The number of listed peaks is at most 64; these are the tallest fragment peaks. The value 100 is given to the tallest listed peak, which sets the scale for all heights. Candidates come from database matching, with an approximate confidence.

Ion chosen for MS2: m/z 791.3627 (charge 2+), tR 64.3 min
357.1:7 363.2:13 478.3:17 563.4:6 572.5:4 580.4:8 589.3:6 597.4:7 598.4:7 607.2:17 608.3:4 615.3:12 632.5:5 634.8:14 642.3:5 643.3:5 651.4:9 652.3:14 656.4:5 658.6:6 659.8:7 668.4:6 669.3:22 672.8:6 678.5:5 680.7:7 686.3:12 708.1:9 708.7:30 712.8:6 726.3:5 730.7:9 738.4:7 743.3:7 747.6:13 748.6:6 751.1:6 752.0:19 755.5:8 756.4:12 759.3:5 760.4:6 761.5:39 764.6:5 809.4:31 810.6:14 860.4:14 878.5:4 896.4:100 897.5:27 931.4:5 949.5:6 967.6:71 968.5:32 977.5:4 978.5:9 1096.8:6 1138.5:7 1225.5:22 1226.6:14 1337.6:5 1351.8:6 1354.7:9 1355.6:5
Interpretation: NLESK[Carbamyl]ASTTEDMGR (prob. 90%)
Molecular formula: C61H104N20O27S; Share of listed intensity explained: 58%; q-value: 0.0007; Residues the ladder does not order: N1-L2, M12-R14
Fragment ions: 896.4 = y8, 967.6 = y9, 968.5 = y9 M+1, 809.4 = y7, 897.5 = y8 M+1, 669.3 = b6-NH3, 1225.5 = y11, 478.3 = y4, 607.2 = y5, 1226.6 = y11 M+1, 363.2 = y3, 615.3 = b5, 756.4 = b7-NH3, 686.3 = b6, 1354.7 = y12, 755.5 = b7-H2O, 597.4 = b5-H2O, 357.1 = b3, 1138.5 = y10, 668.4 = b6-H2O, 949.5 = y9-H2O, 589.3 = y5-H2O, 1337.6 = y12-NH3, 1355.6 = y12 M+1, 878.5 = y8-H2O, 608.3 = y5 M+1

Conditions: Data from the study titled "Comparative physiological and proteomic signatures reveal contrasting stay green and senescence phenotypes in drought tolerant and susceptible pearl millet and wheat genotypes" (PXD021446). The study's record names Triticum aestivum and [Pennisetum] glaucum subsp. monodii. The sample: extract: total protein, SDS-PAGE pre-fractionated, in-gel tryptic digest. Cleaved with trypsin. The fragmentation method was CID, and the measurements were made on LTQ Orbitrap Elite. Low-resolution MS/MS; allow 0.5 m/z on fragment masses.